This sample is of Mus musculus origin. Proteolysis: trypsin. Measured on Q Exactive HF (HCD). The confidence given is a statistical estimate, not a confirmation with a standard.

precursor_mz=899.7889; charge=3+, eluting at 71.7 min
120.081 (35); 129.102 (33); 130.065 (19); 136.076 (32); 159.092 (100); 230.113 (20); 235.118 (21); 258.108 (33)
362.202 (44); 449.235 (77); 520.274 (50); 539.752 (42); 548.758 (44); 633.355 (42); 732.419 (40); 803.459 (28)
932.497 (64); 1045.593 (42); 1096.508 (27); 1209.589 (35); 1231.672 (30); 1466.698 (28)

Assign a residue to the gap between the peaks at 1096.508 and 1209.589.
The spacing of 113.081 matches leucine or isoleucine (L/I), whose residue mass is 113.084.

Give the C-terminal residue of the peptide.
That is lysine (K).

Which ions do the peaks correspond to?
y3 (362.202), y4 (449.235), y5 (520.274), y6 (633.355), y7 (732.419), y8 (803.459), y9 (932.497), y10 (1045.593), y11 (1231.672), b2 (235.118), b10 (1096.508), b10²⁺ (548.758), b11 (1209.589), b13 (1466.698), y1-H2O (129.102), b10-H2O²⁺ (539.752), int QE-CO (230.113), int QE (258.108), immonium Y (136.076), immonium W (159.092)

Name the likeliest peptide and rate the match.
  HPPAIYSDNTLQEWLEAVLASSQK (prob. 99%)

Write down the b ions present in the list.
b2, b10, b11 and b13.

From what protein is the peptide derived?
Protein FAM151A (Fam151a, Q8QZW3), residues 119 to 142.

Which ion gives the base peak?
It is immonium W at m/z 159.092: the immonium ion of tryptophan.